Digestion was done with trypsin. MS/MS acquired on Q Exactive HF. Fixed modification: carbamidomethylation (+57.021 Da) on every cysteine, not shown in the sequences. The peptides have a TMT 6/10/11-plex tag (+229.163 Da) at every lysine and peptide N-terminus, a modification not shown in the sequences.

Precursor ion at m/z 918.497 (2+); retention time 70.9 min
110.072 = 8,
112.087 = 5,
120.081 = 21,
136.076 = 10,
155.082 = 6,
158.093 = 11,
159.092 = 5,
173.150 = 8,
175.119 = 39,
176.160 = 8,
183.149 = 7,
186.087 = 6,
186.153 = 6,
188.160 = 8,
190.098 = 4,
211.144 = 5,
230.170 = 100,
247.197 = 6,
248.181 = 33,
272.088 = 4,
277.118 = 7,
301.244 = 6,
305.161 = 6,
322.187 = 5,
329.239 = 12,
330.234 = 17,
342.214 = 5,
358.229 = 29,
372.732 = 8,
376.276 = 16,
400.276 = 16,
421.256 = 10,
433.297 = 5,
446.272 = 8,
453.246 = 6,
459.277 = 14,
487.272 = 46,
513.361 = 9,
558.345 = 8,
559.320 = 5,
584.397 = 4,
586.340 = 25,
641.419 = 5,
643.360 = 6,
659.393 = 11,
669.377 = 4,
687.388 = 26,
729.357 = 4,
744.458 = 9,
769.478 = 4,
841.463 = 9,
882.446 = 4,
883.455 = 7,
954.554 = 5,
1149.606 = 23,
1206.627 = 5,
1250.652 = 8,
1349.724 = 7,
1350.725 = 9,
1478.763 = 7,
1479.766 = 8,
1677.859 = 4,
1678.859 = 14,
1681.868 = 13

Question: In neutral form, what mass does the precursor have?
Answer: Neutral mass: 1834.979 Da; formula: (m/z − 1.00728) × 2.

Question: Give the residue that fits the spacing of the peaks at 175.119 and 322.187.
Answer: Gap 147.068: phenylalanine (F), residue mass 147.068.

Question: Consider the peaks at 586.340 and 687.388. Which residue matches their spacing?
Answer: The difference is 101.048, which corresponds to threonine (T), residue mass 101.048.

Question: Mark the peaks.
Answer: 112.087 [imm. R-NH3]; 120.081 [imm. F]; 155.082 [int(PG)]; 158.093 [y1-NH3]; 175.119 [y1]; 186.087 [int(GQ)]; 230.170 [intact tag]; 277.118 [int(FE)]; 305.161 [y2-NH3]; 322.187 [y2]; 330.234 [a1]; 358.229 [b1]; 421.256 [y3]; 453.246 [int(PGIGQ)]; 459.277 [a2]; 487.272 [b2]; 558.345 [a3]; 586.340 [b3]; 659.393 [a4]; 669.377 [b4-H2O]; 687.388 [b4]; 841.463 [b6]; 882.446 [y7]; 954.554 [b7]; 1149.606 [y10]; 1250.652 [y11]; 1349.724 [y12]; 1350.725 [y12 13C]; 1478.763 [y13]; 1479.766 [y13 13C]

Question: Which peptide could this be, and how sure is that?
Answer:
1) QEVTPGIGQFEVFR: very strong

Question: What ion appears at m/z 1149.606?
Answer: At m/z 1149.606: y10, corresponding to the last 10 residues (PGIGQFEVFR), charge 1+.

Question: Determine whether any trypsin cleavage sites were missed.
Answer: Missed cleavages: none.

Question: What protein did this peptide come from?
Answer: Glutathione S-transferase (Synpcc7942_0788, Q31Q49), residues 30 to 43.